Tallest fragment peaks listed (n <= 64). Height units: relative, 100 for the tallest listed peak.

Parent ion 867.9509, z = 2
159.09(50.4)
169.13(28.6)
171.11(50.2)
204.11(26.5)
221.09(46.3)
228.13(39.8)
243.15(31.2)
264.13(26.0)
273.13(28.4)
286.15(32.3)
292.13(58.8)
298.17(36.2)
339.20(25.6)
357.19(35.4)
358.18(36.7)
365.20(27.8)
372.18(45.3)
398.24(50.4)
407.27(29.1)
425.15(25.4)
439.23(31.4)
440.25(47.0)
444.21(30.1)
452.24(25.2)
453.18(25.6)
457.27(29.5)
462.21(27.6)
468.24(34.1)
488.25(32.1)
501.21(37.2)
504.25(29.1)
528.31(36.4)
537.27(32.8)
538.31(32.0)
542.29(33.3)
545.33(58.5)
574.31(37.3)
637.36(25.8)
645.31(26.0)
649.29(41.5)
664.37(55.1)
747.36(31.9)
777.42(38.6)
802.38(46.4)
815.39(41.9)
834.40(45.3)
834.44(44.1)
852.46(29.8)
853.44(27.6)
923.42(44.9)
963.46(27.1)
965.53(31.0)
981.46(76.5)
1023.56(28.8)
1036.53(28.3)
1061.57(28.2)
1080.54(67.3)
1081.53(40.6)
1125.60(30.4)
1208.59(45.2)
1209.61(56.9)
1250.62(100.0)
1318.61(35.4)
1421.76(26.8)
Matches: {"VSQGLGIVFSN[Deamidated]GEIWK": "more likely than not"}
Precursor neutral mass: 1733.887 Da
Annotated peaks:
372.18: b4
468.24: b5-NH3
542.29: b6
637.36: b7-H2O
747.36: y6
834.40: y7
963.46: y8-H2O
981.46: y8
1080.54: y9
1250.62: y11

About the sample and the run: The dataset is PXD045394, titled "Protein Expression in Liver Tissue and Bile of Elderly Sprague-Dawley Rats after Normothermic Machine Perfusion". Derived from Rattus norvegicus. Recorded for this sample: strain: Sprague-Dawley; material: liver tissue. The protease used was trypsin. Instrument of acquisition: impact II.